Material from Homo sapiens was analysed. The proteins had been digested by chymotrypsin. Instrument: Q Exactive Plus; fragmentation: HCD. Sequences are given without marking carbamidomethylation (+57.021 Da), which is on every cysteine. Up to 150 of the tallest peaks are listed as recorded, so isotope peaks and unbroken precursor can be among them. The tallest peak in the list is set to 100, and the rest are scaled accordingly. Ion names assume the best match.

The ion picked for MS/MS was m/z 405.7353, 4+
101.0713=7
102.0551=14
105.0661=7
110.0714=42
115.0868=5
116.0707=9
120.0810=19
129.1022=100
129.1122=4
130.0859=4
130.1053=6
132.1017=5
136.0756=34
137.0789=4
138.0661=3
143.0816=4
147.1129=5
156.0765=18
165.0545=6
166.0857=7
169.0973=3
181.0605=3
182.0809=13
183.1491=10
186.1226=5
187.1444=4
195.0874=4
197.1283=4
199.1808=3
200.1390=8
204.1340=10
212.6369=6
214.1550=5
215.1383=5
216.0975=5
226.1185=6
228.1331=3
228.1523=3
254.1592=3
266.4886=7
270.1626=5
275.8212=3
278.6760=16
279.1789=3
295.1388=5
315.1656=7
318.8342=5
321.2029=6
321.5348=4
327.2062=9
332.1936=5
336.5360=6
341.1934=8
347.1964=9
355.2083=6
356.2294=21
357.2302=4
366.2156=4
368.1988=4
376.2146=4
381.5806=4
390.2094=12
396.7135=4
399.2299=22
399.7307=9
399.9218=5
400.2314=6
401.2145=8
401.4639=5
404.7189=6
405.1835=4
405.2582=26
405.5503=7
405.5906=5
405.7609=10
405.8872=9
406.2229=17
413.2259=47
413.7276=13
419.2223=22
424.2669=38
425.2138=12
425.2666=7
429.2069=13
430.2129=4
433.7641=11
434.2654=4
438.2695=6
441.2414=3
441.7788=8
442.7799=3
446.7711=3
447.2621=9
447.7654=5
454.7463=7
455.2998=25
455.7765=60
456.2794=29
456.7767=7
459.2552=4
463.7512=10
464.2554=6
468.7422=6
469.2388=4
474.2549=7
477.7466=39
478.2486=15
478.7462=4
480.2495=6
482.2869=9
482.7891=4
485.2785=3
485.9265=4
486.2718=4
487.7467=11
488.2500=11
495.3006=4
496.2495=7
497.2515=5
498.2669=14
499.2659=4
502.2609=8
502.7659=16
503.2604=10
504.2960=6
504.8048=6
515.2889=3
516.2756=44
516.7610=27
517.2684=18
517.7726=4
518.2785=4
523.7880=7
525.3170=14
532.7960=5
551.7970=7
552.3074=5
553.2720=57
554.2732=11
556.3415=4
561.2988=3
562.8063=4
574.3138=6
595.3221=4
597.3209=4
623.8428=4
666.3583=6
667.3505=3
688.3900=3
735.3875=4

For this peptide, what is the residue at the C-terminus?
Lysine [K].

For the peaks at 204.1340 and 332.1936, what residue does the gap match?
That is a gap of 128.0596, so it matches glutamine (Q) (residue mass 128.0586).

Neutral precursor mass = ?
Applying (m/z − 1.00728) × 4 yields 1618.912 Da.

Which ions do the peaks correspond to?
101.0713 → imm Q
129.1022 → y1-H2O
129.1122 → imm R
130.0859 → y1-NH3
130.1053 → y1-H2O isotope
147.1129 → y1
186.1226 → y2-H2O
204.1340 → y2
226.1185 → b2-NH3
228.1523 → b4 2+
270.1626 → b5-NH3 2+
278.6760 → b5 2+
279.1789 → b5 2+ isotope
315.1656 → y3-NH3
327.2062 → b6 2+
332.1936 → y3
336.5360 → b9 3+
355.2083 → TPR internal
356.2294 → b3
357.2302 → b3 isotope
401.2145 → y4-H2O
419.2223 → y4
438.2695 → b4-NH3
446.7711 → b8-H2O 2+
447.2621 → b8-NH3 2+
447.7654 → b8-NH3 2+ isotope
455.2998 → b4
455.7765 → b8 2+
456.2794 → b8 2+ isotope
456.7767 → b8 2+ 2nd isotope
495.3006 → b9-H2O 2+
498.2669 → y5-H2O
499.2659 → y5-H2O isotope
504.2960 → b9 2+
516.2756 → y5
523.7880 → y10-H2O 2+
532.7960 → y10 2+
556.3415 → b5
574.3138 → y11-H2O 2+
595.3221 → y6-H2O
623.8428 → y12-H2O 2+

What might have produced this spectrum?
KNIVTPRTPPPSQGK, secure

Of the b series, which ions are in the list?
b3, b4, b5, b6, b8 and b9.

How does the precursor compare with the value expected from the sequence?
The calculated m/z is 405.7361, so the error is -2.1 ppm.